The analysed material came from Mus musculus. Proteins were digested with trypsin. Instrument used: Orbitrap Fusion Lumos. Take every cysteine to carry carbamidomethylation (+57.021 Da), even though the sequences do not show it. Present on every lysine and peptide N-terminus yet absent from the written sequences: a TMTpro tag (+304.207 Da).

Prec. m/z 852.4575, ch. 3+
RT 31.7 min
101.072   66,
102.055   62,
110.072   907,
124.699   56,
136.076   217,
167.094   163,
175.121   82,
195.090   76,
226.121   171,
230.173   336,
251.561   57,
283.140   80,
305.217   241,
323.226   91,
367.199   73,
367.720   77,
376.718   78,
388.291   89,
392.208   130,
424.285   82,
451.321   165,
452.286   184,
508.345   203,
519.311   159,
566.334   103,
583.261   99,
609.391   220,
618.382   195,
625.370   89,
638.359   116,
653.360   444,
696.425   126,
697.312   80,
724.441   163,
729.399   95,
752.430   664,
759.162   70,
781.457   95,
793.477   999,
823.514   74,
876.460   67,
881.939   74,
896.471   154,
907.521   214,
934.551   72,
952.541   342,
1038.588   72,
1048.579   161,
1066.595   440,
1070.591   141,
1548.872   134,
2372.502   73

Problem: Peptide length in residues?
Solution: A total of 18 residues.

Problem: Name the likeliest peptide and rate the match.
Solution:
1) FNSVVTNPQGHYNPSTGK [confident]

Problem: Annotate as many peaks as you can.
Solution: 451.321: y1, 508.345: y2, 609.391: y3, 696.425: y4, 793.477: y5, 907.521: y6, 1070.591: y7, 452.286: b1, 566.334: b2, 653.360: b3, 752.430: b4, 952.541: b6, 1066.595: b7, 881.939: b13++, 1048.579: b7-H2O, 424.285: a1, 625.370: a3, 1038.588: a7, 167.094: internal-GH-CO, 195.090: internal-GH, 226.121: internal-PQ, 283.140: internal-PQG, 583.261: internal-PQGHY, 697.312: internal-PQGHYN, 101.072: immonium Q, 110.072: immonium H, 136.076: immonium Y, 305.217: whole tag

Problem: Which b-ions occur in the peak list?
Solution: b1, b2, b3, b4, b6, b7 and b13.